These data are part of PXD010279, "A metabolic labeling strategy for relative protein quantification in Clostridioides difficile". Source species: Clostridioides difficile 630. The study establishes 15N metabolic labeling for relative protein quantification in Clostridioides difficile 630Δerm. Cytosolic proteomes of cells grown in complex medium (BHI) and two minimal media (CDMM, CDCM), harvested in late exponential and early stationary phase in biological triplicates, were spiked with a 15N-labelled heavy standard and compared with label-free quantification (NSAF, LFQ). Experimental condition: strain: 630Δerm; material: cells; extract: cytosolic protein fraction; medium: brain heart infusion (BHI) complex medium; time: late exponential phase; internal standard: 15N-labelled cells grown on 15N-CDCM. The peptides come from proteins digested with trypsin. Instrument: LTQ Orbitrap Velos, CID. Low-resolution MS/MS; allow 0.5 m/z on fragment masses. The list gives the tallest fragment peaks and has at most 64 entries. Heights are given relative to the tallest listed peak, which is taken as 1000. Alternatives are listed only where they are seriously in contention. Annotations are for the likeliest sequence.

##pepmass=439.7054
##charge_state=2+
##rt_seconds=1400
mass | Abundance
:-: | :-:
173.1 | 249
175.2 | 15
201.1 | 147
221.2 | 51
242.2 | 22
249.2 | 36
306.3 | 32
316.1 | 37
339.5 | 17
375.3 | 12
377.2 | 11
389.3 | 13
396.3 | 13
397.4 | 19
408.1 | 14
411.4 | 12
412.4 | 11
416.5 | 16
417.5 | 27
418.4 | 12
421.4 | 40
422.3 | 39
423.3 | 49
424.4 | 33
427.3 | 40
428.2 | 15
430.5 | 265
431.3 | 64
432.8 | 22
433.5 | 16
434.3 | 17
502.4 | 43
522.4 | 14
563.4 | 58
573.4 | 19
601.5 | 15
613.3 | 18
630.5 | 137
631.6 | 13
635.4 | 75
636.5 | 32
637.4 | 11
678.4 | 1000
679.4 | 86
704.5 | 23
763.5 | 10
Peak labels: 173.1 (a2); 201.1 (b2); 306.3 (y2); 316.1 (b3); 427.3 (b4-18); 428.2 (b4-18 isotope); 563.4 (y4); 678.4 (y5); 679.4 (y5 isotope); 704.5 (b6)
Leading candidate: SIDEQMR (confidence 99%)
Molecular formula: C34H59N11O14S | Calculated mass: 877.3964 Da | Precursor mass error: -0.1 ppm | Intensity explained: 58% | Protein: Tyrosine--tRNA ligase (tyrS, Q18C40) | Protein's organism: Clostridioides difficile | Observed mass: 877.396 Da